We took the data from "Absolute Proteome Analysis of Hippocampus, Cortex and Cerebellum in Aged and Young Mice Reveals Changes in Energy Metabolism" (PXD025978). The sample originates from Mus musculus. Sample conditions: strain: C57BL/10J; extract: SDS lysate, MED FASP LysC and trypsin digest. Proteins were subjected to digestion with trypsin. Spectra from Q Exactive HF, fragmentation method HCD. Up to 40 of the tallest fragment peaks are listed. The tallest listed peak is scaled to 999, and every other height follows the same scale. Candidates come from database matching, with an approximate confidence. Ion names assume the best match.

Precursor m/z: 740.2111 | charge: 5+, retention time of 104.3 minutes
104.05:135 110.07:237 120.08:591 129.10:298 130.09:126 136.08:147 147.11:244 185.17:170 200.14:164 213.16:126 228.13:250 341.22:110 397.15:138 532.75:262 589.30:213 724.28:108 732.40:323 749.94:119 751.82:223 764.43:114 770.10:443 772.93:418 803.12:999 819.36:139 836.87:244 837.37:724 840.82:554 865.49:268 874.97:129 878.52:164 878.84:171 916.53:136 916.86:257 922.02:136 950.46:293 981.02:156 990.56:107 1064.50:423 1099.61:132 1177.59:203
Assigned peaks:
147.11,y1 +K
772.93,y13(2+)
865.49,y15(2+) +GK
922.02,y16(2+) +L
990.56,y17(2+) +H
732.40,y19(3+) +SQ
770.10,y20(3+) +L
803.12,y21(3+) +V
840.82,y22(3+) +I
878.52,y23(3+) +L
397.15,b4
837.37,b8
950.46,b9 +I
1064.50,b10 +N
532.75,b10(2+)
1177.59,b11 +L
589.30,b11(2+)
129.10,y1-H2O
130.09,y1-NH3
819.36,b8-H2O
185.17,internal-IV-CO
200.14,internal-IN-CO
213.16,internal-IV
228.13,internal-IN
341.22,internal-LIN
110.07,immonium H
136.08,immonium Y
Proposed sequence: DSGHPETLINLIVLSQHLGKPPEVTNRYLSQLK
Reliability: strong
Modifications: none
Calculated monoisotopic mass: 3695.9999 Da
Error: +5.2 ppm
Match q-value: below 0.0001
Protein's organism: Mus musculus
Measured neutral mass: 3696.019 Da
Order taken from the database: D1-H4, P5-L8, S15-Q16, G19-K20, P21-L32